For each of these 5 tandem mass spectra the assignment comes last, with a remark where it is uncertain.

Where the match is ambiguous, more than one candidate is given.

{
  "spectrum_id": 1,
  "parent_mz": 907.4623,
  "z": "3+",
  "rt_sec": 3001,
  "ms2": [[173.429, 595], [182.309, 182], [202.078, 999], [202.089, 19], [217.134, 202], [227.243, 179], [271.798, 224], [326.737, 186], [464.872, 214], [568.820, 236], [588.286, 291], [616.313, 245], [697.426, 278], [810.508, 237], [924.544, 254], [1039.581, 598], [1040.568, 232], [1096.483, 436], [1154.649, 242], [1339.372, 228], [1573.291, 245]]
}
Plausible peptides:
- KGVEIVAINDPFIDLDYMVYMFK (90%)
Assignments:
m/z 568.820: b11 2+
m/z 588.286: y4
m/z 697.426: b7
m/z 810.508: b8
m/z 924.544: b9
m/z 1039.581: b10
m/z 1096.483: y8

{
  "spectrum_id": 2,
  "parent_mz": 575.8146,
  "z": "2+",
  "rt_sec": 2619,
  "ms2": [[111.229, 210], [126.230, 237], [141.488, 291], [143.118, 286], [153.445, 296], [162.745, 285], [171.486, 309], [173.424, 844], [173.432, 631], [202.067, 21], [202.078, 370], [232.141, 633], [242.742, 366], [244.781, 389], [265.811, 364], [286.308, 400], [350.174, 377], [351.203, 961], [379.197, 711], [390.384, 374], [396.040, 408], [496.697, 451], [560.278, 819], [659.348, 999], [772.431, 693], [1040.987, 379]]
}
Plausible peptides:
- [Gln->pyro-Glu]-QPGLLVVGGDGR (90%)
Assignments:
m/z 232.141: y2
m/z 351.203: a4
m/z 379.197: b4
m/z 560.278: y6
m/z 659.348: y7
m/z 772.431: y8

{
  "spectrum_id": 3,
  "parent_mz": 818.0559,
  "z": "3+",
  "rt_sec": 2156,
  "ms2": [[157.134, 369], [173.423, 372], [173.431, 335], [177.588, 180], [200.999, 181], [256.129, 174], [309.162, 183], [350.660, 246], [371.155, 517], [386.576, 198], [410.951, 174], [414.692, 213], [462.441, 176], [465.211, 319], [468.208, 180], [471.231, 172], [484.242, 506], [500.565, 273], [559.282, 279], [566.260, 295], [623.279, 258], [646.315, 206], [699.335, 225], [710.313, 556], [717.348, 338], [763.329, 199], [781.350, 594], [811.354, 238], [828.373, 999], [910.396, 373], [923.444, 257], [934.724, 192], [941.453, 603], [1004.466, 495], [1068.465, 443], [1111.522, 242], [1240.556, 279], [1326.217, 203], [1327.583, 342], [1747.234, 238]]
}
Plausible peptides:
- AIPSADLSEQISTAGTEASGTGNM[Oxidation]K (90%)
Assignments:
m/z 157.134: a2
m/z 256.129: int PSA
m/z 371.155: int PSAD
m/z 465.211: y4
m/z 484.242: int PSADL
m/z 559.282: y6-CH4SO
m/z 566.260: y5
m/z 623.279: y6
m/z 646.315: y7-CH4SO
m/z 710.313: y7
m/z 717.348: y8-CH4SO
m/z 763.329: y8-H2O
m/z 781.350: y8
m/z 910.396: y9
m/z 1004.466: y11-CH4SO
m/z 1068.465: y11
m/z 1240.556: y13
m/z 1327.583: y14

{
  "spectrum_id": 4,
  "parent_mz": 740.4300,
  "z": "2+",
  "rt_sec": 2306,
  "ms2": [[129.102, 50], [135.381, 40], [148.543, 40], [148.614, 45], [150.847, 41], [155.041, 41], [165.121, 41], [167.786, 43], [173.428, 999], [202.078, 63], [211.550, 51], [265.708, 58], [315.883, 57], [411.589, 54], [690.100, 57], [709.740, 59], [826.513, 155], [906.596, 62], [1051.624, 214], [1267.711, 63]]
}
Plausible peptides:
- VLDTPGAPQSLIIR (60%)
- none of these (40%)
Assignments:
m/z 826.513: y7
m/z 1051.624: y10
m/z 1267.711: y12

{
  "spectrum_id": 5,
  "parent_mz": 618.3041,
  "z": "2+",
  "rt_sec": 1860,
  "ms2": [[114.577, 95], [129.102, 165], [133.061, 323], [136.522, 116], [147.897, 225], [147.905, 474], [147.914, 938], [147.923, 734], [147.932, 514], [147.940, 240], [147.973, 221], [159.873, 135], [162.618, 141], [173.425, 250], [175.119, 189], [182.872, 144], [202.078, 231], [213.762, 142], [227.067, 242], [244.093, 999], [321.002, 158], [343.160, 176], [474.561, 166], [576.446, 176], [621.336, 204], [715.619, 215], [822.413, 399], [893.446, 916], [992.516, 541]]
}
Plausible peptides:
- DQVANSAFVER (90%)
Assignments:
m/z 175.119: y1
m/z 227.067: b2-NH3
m/z 244.093: b2
m/z 343.160: b3
m/z 621.336: y5
m/z 822.413: y7
m/z 893.446: y8
m/z 992.516: y9

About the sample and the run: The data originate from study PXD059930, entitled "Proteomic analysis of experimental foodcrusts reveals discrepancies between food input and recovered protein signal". Salmon, beef fat and beetroot were mixed in 20% steps (21 mixtures), cooked repeatedly in ceramic vessels and the charred foodcrust was sampled after the 1st, 5th and 9th cooking and after 52 days of burial. Proteomics tested how well the recovered proteins reflect the food input. This deposit holds a few food reference runs and a foodcrust run. Foodcrust extracted in 6 M GuHCl, reduced/alkylated (TCEP/CAA), SP3 bead clean-up, trypsin digestion, C18 ZipTip desalting; nanoLC C18 on Orbitrap Fusion, positive mode DDA top12, HCD. The proteins were cleaved with trypsin. Tandem mass spectra were obtained on Orbitrap Fusion by means of HCD fragmentation.